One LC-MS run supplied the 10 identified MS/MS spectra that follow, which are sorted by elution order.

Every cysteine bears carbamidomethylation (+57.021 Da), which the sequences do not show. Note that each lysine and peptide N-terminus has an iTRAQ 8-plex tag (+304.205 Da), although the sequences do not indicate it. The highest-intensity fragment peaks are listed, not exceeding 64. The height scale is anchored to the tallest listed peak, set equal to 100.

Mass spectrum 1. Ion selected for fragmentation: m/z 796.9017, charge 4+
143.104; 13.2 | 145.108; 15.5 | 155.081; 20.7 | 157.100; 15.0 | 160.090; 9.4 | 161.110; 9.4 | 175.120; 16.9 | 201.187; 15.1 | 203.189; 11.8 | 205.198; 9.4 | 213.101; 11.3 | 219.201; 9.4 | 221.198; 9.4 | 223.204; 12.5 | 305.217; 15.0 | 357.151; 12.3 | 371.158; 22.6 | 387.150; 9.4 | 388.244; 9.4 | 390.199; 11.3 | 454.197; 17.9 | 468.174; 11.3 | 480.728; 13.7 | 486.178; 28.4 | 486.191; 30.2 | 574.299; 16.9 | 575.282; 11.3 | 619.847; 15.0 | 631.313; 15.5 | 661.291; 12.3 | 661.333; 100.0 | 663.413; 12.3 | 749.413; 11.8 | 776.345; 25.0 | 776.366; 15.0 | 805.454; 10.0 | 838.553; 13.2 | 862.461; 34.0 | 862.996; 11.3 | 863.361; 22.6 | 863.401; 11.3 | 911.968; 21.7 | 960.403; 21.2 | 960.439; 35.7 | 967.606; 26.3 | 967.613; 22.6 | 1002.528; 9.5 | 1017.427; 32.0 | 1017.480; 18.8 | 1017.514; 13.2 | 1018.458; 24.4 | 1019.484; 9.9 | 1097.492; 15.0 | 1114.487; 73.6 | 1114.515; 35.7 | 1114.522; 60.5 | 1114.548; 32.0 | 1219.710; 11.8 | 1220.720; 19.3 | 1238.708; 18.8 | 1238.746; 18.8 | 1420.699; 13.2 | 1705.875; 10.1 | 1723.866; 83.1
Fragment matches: 661.333 [y6], 1723.866 [b11], 960.439 [y9], 1114.515 [y11], 862.461 [b11²⁺], 967.606 [b3], 776.345 [y7], 371.158 [int. PGTD], 911.968 [b12²⁺], 1220.720 [b6-H2O], 1238.708 [b6], 454.197 [int. PGPSD], 175.120 [y1], 574.299 [y5], 1097.492 [y11-NH3], 480.728 [y9²⁺], 838.553 [b2], 863.401 [y8], 1705.875 [b11-H2O], 387.150 [int. PSDS]
Plausible peptides:
1. TKEPSSPGTDDVFTPGPSDSPSSQR (secure, 99%)
Error: -0.1 ppm; Cleavages seen: 12 of 24; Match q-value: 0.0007; Order not fixed by the main ion series: T1-K2, P4-S6, P7-D11, F13-T14, P15-G16, P21-Q24

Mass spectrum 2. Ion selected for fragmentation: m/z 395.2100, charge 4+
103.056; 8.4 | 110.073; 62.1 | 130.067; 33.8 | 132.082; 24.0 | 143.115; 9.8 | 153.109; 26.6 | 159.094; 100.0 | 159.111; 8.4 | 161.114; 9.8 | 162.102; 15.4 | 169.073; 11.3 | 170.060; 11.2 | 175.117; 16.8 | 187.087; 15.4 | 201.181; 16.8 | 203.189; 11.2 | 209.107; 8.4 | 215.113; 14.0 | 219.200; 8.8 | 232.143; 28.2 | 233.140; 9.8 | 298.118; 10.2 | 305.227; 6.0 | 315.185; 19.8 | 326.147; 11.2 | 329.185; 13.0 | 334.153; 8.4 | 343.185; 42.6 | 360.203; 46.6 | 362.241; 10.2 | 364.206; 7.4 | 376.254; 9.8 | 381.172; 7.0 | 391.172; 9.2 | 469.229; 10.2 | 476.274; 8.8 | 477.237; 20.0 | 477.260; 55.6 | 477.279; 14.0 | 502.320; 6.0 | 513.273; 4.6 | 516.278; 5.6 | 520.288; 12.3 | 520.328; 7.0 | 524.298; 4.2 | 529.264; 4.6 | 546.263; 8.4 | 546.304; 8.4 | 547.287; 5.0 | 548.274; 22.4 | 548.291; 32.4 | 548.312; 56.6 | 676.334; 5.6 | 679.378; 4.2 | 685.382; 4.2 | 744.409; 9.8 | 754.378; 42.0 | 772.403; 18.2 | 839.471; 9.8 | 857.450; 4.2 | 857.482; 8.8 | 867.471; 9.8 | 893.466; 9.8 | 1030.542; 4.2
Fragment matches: 159.094 [imm(W)], 110.073 [imm(H)], 477.260 [b2], 360.203 [y3], 343.185 [b4²⁺], 754.378 [b5-H2O], 548.291 [b3], 232.143 [y2], 772.403 [b5], 175.117 [y1], 215.113 [y2-NH3], 362.241 [b1], 893.466 [y7], 867.471 [b6-H2O], 209.107 [int. AH], 676.334 [y5-NH3], 529.264 [y4-NH3], 1030.542 [y8]
Plausible peptides:
1. GDAHSLFWQGR (secure, 99%)
Error: +3.5 ppm; Cleavages seen: 8 of 10; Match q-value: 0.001; Order not fixed by the main ion series: L6-W8

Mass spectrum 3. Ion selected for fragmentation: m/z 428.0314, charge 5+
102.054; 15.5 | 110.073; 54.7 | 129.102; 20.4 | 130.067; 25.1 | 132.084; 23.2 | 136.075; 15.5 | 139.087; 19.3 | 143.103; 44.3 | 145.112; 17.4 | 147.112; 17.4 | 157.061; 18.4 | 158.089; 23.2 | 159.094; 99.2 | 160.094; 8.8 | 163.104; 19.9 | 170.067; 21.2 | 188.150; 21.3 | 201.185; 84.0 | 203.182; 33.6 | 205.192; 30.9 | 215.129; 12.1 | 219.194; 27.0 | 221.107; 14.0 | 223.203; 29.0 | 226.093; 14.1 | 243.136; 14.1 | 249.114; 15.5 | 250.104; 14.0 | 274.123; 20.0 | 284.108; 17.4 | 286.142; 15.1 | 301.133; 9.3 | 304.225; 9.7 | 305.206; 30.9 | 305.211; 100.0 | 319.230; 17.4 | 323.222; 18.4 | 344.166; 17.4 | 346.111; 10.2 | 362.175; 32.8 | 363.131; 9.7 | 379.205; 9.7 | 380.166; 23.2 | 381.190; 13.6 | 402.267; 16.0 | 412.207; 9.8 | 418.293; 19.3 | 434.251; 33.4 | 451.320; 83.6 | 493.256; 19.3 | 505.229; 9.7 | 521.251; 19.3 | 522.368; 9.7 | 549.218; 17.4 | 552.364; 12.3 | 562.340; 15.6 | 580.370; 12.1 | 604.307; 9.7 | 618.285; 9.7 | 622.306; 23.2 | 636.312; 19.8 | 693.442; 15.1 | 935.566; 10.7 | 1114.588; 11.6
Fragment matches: 305.211 [tag ion], 159.094 [imm(W)], 451.320 [y1], 110.073 [imm(H)], 434.251 [b1], 380.166 [int. NQH], 636.312 [b3], 562.340 [y2-H2O], 102.054 [imm(E)], 693.442 [y3], 580.370 [y2], 935.566 [y5], 379.205 [int. QHL]
Plausible peptides:
1. ESDWNQHLELEK (secure, 98%)
Error: +4.6 ppm; Cleavages seen: 6 of 11; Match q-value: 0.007; Order not fixed by the main ion series: S2-D3, W4-H7, L8-E9

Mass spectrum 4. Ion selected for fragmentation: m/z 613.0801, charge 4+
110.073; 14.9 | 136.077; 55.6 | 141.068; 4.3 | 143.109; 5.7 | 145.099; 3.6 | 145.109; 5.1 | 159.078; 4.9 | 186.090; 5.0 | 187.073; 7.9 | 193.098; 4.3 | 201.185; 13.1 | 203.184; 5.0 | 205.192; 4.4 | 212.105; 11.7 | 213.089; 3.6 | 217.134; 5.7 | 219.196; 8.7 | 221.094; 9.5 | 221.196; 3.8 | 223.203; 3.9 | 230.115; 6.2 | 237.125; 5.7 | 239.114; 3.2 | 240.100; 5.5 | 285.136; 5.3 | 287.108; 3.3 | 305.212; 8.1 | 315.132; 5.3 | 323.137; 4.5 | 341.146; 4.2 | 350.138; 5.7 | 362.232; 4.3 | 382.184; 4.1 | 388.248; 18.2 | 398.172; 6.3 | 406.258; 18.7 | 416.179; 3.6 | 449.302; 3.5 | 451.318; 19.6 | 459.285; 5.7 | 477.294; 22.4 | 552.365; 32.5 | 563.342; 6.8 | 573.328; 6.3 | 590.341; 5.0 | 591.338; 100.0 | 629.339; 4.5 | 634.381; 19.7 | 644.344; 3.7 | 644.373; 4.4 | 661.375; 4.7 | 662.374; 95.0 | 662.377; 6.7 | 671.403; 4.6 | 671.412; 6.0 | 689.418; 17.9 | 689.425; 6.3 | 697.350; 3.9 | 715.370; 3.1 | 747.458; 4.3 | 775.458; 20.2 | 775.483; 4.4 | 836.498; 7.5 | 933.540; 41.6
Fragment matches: 591.338 [b3], 136.077 [imm(Y)], 933.540 [y5], 552.365 [y2], 477.294 [b2], 775.458 [b5], 634.381 [a4], 451.318 [y1], 406.258 [b1], 110.073 [imm(H)], 305.212 [tag ion], 187.073 [int. GE], 836.498 [y4], 563.342 [a3], 662.377 [b4], 689.425 [y3], 573.328 [b3-H2O], 671.412 [y3-H2O], 459.285 [b2-H2O], 315.132 [int. GEQ], 285.136 [int. FH], 644.373 [b4-H2O], 382.184 [int. PFH], 416.179 [int. GEQT], 449.302 [a2], 239.114 [int. HT]
Plausible peptides:
1. TANAIYGEQTYPFHTK (secure, 99%)
Error: +0.6 ppm; Cleavages seen: 10 of 15; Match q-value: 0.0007; Order not fixed by the main ion series: Y6-Y11

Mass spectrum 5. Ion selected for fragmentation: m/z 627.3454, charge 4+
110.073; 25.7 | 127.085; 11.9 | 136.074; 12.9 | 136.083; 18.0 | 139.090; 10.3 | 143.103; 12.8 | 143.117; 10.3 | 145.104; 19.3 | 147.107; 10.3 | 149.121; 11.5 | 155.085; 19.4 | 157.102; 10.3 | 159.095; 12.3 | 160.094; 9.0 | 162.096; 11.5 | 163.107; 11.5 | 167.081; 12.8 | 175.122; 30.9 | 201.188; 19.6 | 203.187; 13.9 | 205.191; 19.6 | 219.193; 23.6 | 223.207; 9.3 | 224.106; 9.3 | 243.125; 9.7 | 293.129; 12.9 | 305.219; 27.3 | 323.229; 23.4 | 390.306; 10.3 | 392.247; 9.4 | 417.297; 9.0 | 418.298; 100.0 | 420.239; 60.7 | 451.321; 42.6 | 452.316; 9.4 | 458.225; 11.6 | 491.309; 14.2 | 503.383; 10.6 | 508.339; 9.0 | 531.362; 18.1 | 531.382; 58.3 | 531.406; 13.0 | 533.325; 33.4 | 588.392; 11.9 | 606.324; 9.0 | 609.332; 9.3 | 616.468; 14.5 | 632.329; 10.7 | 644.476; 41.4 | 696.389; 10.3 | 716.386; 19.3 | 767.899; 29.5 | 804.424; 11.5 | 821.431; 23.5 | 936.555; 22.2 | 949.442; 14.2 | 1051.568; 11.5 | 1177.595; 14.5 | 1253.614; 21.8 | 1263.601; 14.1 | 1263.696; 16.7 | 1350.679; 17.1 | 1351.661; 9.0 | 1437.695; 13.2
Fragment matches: 418.298 [b1], 531.382 [b2], 644.476 [b3], 175.122 [y1], 767.899 [y11²⁺], 936.555 [y5], 1350.679 [y9], 616.468 [a3], 1437.695 [y10], 1051.568 [y6], 632.329 [y8²⁺], 503.383 [a2], 390.306 [a1]
Plausible peptides:
1. LLLPGSSPSSPDDDVKDR (secure, 99%)
Error: -0.4 ppm; Cleavages seen: 10 of 17; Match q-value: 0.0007; Order not fixed by the main ion series: P4-S7, P11-D12, D14-D17

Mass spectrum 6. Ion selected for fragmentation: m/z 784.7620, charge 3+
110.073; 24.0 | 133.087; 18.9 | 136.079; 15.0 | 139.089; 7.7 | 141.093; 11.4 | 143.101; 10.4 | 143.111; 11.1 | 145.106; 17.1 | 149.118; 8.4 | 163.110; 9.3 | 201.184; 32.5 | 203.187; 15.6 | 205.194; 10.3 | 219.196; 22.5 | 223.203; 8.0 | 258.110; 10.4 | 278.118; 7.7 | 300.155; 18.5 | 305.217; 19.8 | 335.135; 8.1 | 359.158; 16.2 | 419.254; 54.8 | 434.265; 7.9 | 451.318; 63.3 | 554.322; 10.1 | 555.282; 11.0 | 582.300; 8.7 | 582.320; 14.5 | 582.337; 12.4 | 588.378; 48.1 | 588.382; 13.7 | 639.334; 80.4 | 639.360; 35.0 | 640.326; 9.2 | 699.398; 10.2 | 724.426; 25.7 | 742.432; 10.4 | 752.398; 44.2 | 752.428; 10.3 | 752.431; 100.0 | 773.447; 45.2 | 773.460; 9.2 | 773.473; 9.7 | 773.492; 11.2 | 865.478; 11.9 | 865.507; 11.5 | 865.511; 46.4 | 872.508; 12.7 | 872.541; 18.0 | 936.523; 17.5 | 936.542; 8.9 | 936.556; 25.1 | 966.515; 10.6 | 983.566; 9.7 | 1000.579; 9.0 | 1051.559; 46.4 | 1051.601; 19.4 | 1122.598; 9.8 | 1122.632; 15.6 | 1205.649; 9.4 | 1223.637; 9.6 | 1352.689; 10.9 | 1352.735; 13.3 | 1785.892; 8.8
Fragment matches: 639.334 [b3], 451.318 [y1], 419.254 [b1], 588.378 [y2], 1051.559 [b7], 724.426 [a4], 110.073 [imm(H)], 300.155 [int. LAD], 872.541 [y5], 359.158 [int. TEQ], 136.079 [imm(Y)], 582.320 [b2], 865.507 [b5], 1352.689 [b10], 258.110 [int. ADA], 752.428 [b4], 699.398 [y3-NH3], 554.322 [a2], 1122.598 [b8], 983.566 [y6-NH3], 1223.637 [b9], 1205.649 [b9-H2O], 773.460 [y4], 1000.579 [y6], 936.542 [b6]
Plausible peptides:
1. NYGILADATEQVGQHK (secure, 99%)
Error: -2.3 ppm; Cleavages seen: 14 of 15; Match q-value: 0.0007; Order not fixed by the main ion series: G13-Q14

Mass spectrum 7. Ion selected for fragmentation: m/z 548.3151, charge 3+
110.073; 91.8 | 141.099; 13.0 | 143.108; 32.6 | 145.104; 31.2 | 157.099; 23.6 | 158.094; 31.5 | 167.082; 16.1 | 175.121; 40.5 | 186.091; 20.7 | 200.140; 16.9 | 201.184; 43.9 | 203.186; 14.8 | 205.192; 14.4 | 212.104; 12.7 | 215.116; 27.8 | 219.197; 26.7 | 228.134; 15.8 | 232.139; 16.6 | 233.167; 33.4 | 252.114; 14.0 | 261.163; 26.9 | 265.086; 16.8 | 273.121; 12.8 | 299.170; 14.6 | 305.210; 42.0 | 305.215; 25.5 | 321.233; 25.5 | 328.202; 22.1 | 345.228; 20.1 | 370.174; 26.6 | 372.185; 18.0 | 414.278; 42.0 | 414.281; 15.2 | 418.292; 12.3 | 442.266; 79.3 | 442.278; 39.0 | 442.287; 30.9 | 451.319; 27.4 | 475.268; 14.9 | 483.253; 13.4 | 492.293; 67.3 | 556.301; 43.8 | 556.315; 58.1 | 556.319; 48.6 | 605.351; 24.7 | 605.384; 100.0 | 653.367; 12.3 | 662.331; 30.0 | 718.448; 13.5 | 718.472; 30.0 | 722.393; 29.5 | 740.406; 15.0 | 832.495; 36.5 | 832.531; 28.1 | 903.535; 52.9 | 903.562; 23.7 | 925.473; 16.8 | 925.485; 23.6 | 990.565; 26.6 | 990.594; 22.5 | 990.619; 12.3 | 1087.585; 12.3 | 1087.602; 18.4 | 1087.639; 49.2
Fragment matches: 605.384 [y5], 110.073 [imm(H)], 442.266 [b1], 492.293 [y4], 556.315 [b2], 903.535 [y8], 1087.639 [y10], 414.278 [a1], 175.121 [y1], 832.495 [y7], 158.094 [y1-NH3], 718.472 [y6], 722.393 [b4-H2O], 215.116 [y2-NH3], 990.565 [y9], 370.174 [int. NPSA], 305.215 [tag ion], 925.485 [b6], 328.202 [y3-NH3], 345.228 [y3], 200.140 [int. NI-CO], 232.139 [y2], 228.134 [int. NI], 740.406 [b4], 475.268 [y4-NH3], 299.170 [int. ANI], 273.121 [int. SAN], 212.104 [int. NP], 653.367 [b3]
Plausible peptides:
1. HNPSANILFLGR (secure, 99%)
Error: -1.4 ppm; Cleavages seen: 11 of 11; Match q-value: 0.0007; Order not fixed by the main ion series: none

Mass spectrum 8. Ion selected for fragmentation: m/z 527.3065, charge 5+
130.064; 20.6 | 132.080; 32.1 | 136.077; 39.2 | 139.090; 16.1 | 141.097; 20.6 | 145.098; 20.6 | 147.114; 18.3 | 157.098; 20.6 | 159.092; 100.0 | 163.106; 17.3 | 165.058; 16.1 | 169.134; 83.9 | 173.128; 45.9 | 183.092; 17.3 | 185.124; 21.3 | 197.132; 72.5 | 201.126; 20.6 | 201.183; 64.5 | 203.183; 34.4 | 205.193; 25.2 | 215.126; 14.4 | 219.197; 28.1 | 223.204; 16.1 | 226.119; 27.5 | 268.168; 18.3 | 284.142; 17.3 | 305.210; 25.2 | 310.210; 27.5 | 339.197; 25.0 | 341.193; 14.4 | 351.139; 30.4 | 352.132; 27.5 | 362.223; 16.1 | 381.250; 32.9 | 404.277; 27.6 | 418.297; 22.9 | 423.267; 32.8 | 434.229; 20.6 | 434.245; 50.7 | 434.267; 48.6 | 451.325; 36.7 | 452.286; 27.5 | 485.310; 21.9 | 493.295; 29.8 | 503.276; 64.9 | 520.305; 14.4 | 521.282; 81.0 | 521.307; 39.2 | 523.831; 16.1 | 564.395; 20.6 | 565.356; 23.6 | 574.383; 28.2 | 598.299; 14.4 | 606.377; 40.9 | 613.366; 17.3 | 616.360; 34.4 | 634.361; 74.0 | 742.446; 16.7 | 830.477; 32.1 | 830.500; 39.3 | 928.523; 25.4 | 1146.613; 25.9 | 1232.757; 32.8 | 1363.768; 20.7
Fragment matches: 159.092 [imm(W)], 521.282 [b2], 634.361 [b3], 503.276 [b2-H2O], 434.245 [b1], 606.377 [a3], 830.500 [b5], 451.325 [y1], 616.360 [b3-H2O], 1232.757 [y7], 493.295 [a2], 310.210 [int. LPV], 452.286 [int. PVIAA], 305.210 [tag ion], 1363.768 [y8], 564.395 [y2], 523.831 [y6²⁺]
Plausible peptides:
1. ESLPVIAAPSMWTRPQIK (probable, 90%)
Error: -2.7 ppm; Cleavages seen: 9 of 17; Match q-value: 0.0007; Order not fixed by the main ion series: P4-V5, I6-S10, T13-Q16

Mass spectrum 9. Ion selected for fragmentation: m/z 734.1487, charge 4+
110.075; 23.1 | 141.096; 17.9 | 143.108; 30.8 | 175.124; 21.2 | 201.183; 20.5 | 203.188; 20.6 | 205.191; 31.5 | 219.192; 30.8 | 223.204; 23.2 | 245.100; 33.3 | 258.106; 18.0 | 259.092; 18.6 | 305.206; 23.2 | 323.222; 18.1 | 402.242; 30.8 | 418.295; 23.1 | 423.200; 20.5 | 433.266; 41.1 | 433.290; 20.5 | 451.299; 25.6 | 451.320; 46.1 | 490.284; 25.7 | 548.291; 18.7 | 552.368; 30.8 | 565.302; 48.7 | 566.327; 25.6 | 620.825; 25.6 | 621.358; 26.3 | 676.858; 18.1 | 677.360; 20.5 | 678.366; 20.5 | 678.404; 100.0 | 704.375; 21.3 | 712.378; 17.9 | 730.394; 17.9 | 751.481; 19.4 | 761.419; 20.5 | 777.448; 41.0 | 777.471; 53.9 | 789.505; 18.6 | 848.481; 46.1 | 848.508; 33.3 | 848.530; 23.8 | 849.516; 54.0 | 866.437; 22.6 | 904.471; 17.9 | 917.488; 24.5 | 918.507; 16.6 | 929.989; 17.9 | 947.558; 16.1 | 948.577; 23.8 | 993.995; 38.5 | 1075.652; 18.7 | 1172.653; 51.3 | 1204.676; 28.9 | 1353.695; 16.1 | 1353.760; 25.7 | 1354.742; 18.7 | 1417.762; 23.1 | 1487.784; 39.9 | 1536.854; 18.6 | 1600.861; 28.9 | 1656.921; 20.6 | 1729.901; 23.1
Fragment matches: 451.320 [y1], 433.266 [b1], 552.368 [y2], 1353.760 [b8], 620.825 [b7²⁺], 677.360 [b8²⁺], 761.419 [b10²⁺], 548.291 [b6-NH3²⁺], 918.507 [b4]
Plausible peptides:
1. QLWWGHQIPAYLVVEEQTK (probable, 90%)
Error: -13.7 ppm; Cleavages seen: 7 of 18; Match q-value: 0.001; Order not fixed by the main ion series: L2-W4, G5-Q7, P9-A10, Y11-Q17

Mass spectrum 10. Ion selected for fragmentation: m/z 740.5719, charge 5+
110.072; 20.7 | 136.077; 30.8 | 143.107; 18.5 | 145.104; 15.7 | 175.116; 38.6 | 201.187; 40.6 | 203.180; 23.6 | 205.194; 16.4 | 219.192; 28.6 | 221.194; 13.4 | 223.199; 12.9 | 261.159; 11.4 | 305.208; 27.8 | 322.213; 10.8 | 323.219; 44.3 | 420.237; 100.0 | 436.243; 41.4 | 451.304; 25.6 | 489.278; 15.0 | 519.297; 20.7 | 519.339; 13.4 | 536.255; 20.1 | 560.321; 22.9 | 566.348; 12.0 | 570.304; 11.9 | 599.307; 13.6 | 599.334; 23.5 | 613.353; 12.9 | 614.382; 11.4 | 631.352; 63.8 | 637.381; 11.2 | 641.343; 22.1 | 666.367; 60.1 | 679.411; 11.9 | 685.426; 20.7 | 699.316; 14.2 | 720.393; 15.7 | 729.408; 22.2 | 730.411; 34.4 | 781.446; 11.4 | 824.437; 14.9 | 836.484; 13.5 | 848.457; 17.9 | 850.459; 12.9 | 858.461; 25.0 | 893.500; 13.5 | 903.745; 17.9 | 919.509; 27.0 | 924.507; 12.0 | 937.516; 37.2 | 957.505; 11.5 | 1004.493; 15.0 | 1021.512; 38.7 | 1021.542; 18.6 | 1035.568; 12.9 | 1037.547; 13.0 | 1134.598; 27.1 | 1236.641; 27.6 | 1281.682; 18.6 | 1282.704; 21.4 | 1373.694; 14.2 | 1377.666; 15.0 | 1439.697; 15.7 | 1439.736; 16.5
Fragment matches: 631.352 [y6], 175.116 [y1], 730.411 [y7], 136.077 [imm(Y)], 1236.641 [y11], 560.321 [y5], 110.072 [imm(H)], 903.745 [b17³⁺], 489.278 [y4], 824.437 [int. DFEK], 1373.694 [y12], 599.307 [b2], 613.353 [y6-H2O]
Plausible peptides:
1. MYPIDFEKDDDSNFHMDFIVAASNLR (probable, 90%)
Error: +6.1 ppm; Cleavages seen: 9 of 25; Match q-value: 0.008; Order not fixed by the main ion series: M1-Y2, P3-F14, M16-D17, F18-I19, S23-L25

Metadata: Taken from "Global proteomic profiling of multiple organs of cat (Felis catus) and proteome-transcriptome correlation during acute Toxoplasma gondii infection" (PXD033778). Source organism: Felis catus. Recorded for this sample: time: 7 days post-infection. Enzyme used for proteolysis: trypsin. Data acquired on TripleTOF 5600.